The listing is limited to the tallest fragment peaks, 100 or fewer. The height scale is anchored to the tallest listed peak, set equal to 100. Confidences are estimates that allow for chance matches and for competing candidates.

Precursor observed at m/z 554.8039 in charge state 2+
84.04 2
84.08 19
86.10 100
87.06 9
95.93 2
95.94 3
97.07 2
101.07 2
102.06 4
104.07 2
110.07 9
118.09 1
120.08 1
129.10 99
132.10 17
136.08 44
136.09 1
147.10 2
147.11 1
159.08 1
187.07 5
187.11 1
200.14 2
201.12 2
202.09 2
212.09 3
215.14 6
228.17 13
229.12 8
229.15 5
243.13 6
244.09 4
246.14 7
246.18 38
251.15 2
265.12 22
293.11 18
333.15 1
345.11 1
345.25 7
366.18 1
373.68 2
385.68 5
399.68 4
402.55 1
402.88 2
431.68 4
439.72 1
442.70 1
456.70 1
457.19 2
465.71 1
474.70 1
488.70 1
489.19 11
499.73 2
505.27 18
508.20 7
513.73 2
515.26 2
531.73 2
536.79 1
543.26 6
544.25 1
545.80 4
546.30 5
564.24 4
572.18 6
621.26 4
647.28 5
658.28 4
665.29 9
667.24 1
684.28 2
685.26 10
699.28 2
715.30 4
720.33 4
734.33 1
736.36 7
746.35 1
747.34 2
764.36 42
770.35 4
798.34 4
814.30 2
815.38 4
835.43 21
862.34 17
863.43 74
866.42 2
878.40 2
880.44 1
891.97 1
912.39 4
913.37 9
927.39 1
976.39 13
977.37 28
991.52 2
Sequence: RDYETVVKV (prob. 0.95)
Modified residues: none; Molecular formula: C49H81N13O16; Calculated mass: 1107.5924 Da; Precursor mass error: +0.7 ppm; Species: Homo sapiens
Marked peaks:
863.43	b7
136.08	imm(Y)
764.36	b6
246.18	y2
835.43	a7
84.08	imm(K-17)
228.17	y2-18
665.29	b5
736.36	a6
345.25	y3
546.30	prec-18^2+ isotope
229.15	y2-17
647.28	b5-18
545.80	prec-18^2+
564.24	b4
102.06	imm(E)
84.04	imm(E-18)
373.68	b6-18^2+
991.52	b8
118.09	y1
333.15	b5^2+
Another precursor seems to contribute: YEIHDGM[+15.9949]NL, charge 2, m/z 554.24; its peaks: y1 132.10, y2 246.14, b2 293.11, b4 543.26, b5 658.28, b6 715.30, b7 862.34, b8 976.39

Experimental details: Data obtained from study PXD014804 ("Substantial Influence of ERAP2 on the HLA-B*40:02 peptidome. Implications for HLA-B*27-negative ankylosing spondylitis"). This sample is of Homo sapiens origin. Sample details: strain: HMy2.C1R transfected with HLA-B*40:02; material: B lymphoblastoid cells; extract: HLA class I-bound peptides (W6/32 immunoaffinity, acid elution). Sample preparation did not include digestion with a protease. Setup: Q Exactive, HCD.